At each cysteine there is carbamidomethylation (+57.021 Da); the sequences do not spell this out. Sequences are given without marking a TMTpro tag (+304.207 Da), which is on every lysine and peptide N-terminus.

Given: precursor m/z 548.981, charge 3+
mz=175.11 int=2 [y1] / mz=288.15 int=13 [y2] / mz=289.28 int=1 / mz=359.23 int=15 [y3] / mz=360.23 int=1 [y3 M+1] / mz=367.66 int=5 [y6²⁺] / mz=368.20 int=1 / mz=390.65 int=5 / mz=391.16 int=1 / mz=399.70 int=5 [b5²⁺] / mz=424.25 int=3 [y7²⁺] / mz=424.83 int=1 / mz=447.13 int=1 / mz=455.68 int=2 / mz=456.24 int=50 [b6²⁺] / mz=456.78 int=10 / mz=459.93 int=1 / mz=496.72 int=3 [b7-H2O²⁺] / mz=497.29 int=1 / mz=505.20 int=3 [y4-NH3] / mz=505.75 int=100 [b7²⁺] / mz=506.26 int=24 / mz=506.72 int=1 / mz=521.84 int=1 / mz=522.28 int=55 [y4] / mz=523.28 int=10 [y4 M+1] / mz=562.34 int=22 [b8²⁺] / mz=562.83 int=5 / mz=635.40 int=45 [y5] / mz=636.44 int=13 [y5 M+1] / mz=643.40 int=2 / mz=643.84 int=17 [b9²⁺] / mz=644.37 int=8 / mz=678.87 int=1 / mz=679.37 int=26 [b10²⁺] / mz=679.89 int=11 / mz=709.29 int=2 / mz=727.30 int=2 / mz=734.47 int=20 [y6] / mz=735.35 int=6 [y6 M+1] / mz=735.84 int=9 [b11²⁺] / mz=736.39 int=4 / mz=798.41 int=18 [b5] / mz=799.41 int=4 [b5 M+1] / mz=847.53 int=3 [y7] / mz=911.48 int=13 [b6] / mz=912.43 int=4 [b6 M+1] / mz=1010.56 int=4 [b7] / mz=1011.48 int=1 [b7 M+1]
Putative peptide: YDGSALVLYALR
Assignment confidence: 0.99
Formula: C70[13C]7H122N16[15N]2O21
Calculated mass: 1643.9207 Da
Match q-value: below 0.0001
Residues whose order the peaks leave open: Y1-A5

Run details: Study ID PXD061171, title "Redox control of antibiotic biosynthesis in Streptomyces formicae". The material is from Streptomyces formicae. The sample: material: whole-cell biomass; medium: SFM agar; time: 5 days growth. Proteins were proteolysed with trypsin. The peptide ions were fragmented by CID; the mass spectrometer was Orbitrap Eclipse. Fragments were measured at unit resolution, so match them within 0.5 m/z.